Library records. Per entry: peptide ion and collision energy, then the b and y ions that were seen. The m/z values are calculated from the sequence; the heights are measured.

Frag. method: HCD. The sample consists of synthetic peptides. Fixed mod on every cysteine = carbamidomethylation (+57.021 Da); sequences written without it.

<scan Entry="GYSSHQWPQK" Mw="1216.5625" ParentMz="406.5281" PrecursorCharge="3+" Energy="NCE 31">
<masses>147.1128 221.0921 275.1714 372.2242 412.2141 455.7301 499.2462 558.3035 686.3621 823.4210</masses>
<heights>54 18 14 100 85 23 94 42 27 14</heights>
<assignment>"y1" "b2" "y2" "y3" "y6 2+" "y7 2+" "y8 2+" "y4" "y5" "y6"</assignment>
</scan>

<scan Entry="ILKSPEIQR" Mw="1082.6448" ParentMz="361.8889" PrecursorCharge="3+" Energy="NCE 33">
<masses>175.1190 227.1754 303.1775 321.6821 355.2704 365.1981 416.2616 429.2456 442.3024 545.3042 642.3569 668.3978 729.3890 857.4839</masses>
<heights>31 3 24 18 2 2 43 6 4 17 78 1 100 4</heights>
<assignment>"y1" "b2" "y2" "y5 2+" "b3" "y6 2+" "y3" "y7 2+" "b4" "y4" "y5" "b6" "y6" "y7"</assignment>
</scan>

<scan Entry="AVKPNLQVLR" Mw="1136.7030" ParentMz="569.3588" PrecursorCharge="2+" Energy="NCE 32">
<masses>171.1128 175.1190 420.2585 484.3060 515.3300 628.4141 742.4570 839.5098 967.6047</masses>
<heights>2 3 6 27 2 2 6 100 8</heights>
<assignment>"b2" "y1" "y7 2+" "y8 2+" "y4" "y5" "y6" "y7" "y8"</assignment>
</scan>

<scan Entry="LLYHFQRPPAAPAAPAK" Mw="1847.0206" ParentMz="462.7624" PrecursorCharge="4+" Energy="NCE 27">
<masses>147.1128 158.1050 193.6235 218.1499 227.1754 277.6685 313.1870 315.2027 386.2398 408.5610 432.2400 445.7584 457.2769 479.7665 486.9370 523.8089 527.2977 528.2929 541.2914 554.3297 576.8193 578.9861 587.8382 612.3378 625.3668 647.8564 661.3724 674.3661 696.3828 729.9019 731.9013 767.4199 802.4246 890.5094 958.5258</masses>
<heights>14 5 1 5 10 58 2 43 18 6 4 2 22 2 52 3 4 6 85 32 3 82 12 53 2 100 56 2 3 13 24 7 1 2 3</heights>
<assignment>"y1" "y3 2+" "y4 2+" "y2" "b2" "y6 2+" "y7 2+" "y3" "y4" "b10 3+" "b11 3+" "y10 2+" "y5" "b7 2+" "y14 3+" "y11 2+" "b4" "b8 2+" "y15 3+" "y6" "b9 2+" "y16 3+" "y12 2+" "b10 2+" "y7" "b11 2+" "y13 2+" "b5" "b12 2+" "y14 2+" "b13 2+" "b14 2+" "b6" "y10" "b7"</assignment>
</scan>

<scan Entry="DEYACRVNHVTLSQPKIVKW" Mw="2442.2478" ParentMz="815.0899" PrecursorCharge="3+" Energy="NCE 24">
<masses>205.0972 245.0768 333.1921 432.2605 573.2433 622.7775 673.3013 718.4246 729.8433 770.4923 773.3594 837.3887 949.9625 985.5829 1006.5046 1056.0387 1100.0964 1120.0862 1145.4792 1199.7147</masses>
<heights>32 9 39 12 98 100 41 11 39 34 23 61 18 20 50 96 39 96 11 48</heights>
<assignment>"y1" "b2" "y2" "y3" "b9 2+" "b10 2+" "b11 2+" "y12 2+" "b12 2+" "y6" "b13 2+" "b14 2+" "b16 2+" "y8" "b17 2+" "b18 2+" "y18 2+" "b19 2+" "b9" "y10"</assignment>
</scan>

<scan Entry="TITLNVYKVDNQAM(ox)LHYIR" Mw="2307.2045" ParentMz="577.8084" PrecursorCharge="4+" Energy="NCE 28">
<masses>175.1190 215.1390 288.2030 294.6663 316.1867 451.2664 460.2446 501.9294 556.2839 581.2953 588.3253 589.3066 627.3210 638.8088 665.0156 688.3430 698.6982 701.4093 736.3929 752.3904 833.9221 848.4447 883.4564 919.4818 940.4778</masses>
<heights>8 40 2 2 6 6 1 2 10 8 8 8 31 8 20 14 100 5 10 18 20 8 9 2 27</heights>
<assignment>"y1" "b2" "y2" "y4 2+" "b3" "y3" "y7 2+" "y12 3+" "y13 3+" "y9 2+" "y4" "y14 3+" "y15 3+" "y10 2+" "y16 3+" "y11 2+" "y17 3+" "y5" "y18 3+" "y12 2+" "y13 2+" "y6" "y14 2+" "y7" "y15 2+"</assignment>
</scan>

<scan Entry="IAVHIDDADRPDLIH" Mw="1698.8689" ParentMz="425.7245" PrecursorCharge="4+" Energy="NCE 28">
<masses>156.0768 185.1284 269.1608 375.7165 382.2449 421.2558 468.7485 472.9004 505.9232 526.2620 529.6022 583.7755 594.3246 640.3175 659.8229 708.8469 716.3650 1166.5437</masses>
<heights>59 4 3 5 3 5 11 100 21 7 62 19 2 30 12 15 6 2</heights>
<assignment>"y1" "b2" "y2" "y6 2+" "y3" "b4" "y8 2+" "y12 3+" "y13 3+" "y9 2+" "y14 3+" "y10 2+" "y5" "y11 2+" "b12 2+" "y12 2+" "b13 2+" "y10"</assignment>
</scan>

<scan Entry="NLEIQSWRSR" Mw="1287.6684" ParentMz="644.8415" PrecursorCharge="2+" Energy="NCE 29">
<masses>175.1190 228.1343 262.1510 357.1768 410.2146 418.2521 466.7567 470.2609 531.2780 587.8200 604.3314 685.3515 691.3634 819.4220 932.5061 1027.5320 1061.5487 1114.5640</masses>
<heights>31 100 22 76 12 4 100 16 30 26 7 4 18 22 18 18 20 13</heights>
<assignment>"y1" "b2" "y2" "b3" "y6 2+" "y3" "y7 2+" "b4" "y8 2+" "y9 2+" "y4" "b6" "y5" "y6" "y7" "b8" "y8" "b9"</assignment>
</scan>

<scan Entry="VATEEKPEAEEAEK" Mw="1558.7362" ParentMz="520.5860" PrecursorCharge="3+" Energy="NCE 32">
<masses>147.1128 171.1128 272.1605 276.1554 347.1925 403.1823 451.7087 476.2351 515.7562 580.2775 605.2777 644.7988 676.3148 695.3226 730.8412 805.3574 902.4102 1030.5051 1159.5477 1288.5903</masses>
<heights>13 38 3 6 9 1 11 8 12 17 5 14 10 88 59 5 100 9 6 1</heights>
<assignment>"y1" "b2" "b3" "y2" "y3" "y7 2+" "y8 2+" "y4" "y9 2+" "y10 2+" "y5" "y11 2+" "y6" "y12 2+" "y13 2+" "y7" "y8" "y9" "y10" "y11"</assignment>
</scan>

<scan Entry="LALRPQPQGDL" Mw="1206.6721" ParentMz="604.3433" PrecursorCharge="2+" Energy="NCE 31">
<masses>132.1019 185.1284 247.1288 298.2125 304.1503 340.2161 388.7425 432.2089 452.7718 454.3136 481.2825 529.2617 538.7960 679.4250 754.3730 904.5363 910.4741 961.5578 1023.5582 1076.5847 1094.5953</masses>
<heights>32 19 13 2 3 7 7 4 9 34 6 54 9 100 8 24 5 10 13 14 5</heights>
<assignment>"y1" "b2" "y2" "b3" "y3" "b6 2+" "b7 2+" "y4" "b8 2+" "b4" "b9 2+" "y5" "b10 2+" "b6" "y7" "b8" "y8" "b9" "y9" "b10" "y10"</assignment>
</scan>